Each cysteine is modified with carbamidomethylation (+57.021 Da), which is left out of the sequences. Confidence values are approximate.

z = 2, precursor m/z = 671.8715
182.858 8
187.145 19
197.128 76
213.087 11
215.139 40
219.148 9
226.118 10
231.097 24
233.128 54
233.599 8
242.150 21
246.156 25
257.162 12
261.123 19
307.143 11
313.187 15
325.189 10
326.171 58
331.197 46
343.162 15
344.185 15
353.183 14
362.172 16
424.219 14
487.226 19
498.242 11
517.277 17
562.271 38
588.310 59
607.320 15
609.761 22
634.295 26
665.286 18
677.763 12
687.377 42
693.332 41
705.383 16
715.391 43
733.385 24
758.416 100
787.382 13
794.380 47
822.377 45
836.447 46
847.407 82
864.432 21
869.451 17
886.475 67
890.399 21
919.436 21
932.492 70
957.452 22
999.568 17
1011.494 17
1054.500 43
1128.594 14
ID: ITELQAVAAAEAR
Match confidence: 99%
Share of listed intensity explained: 38%; Protein: Uncharacterized protein (LMXM_18_0520, E9ARI9)
Labelled peaks:
y2: 246.156
y5: 517.277
y6: 588.310
y7: 687.377
y8: 758.416
y9: 886.475
y10: 999.568
y11: 1128.594
b2: 215.139
b3: 344.185
y9-NH3: 869.451
b2-H2O: 197.128
b3-H2O: 326.171
a2: 187.145
internal-AVA: 242.150
internal-LQA: 313.187
internal-AAAE: 343.162

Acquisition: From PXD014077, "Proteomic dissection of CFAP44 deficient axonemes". Biological source: Leishmania mexicana MHOM/GT/2001/U1103. Sample conditions: strain: MHOM/GT/2001/U1103 Cas9 T7; material: flagellar skeletons (axonemes) of promastigotes; genotype: parental (Cas9 T7); extract: detergent- and salt-insoluble flagellar skeleton fraction. Digested with trypsin. Data were collected with HCD fragmentation on Q Exactive.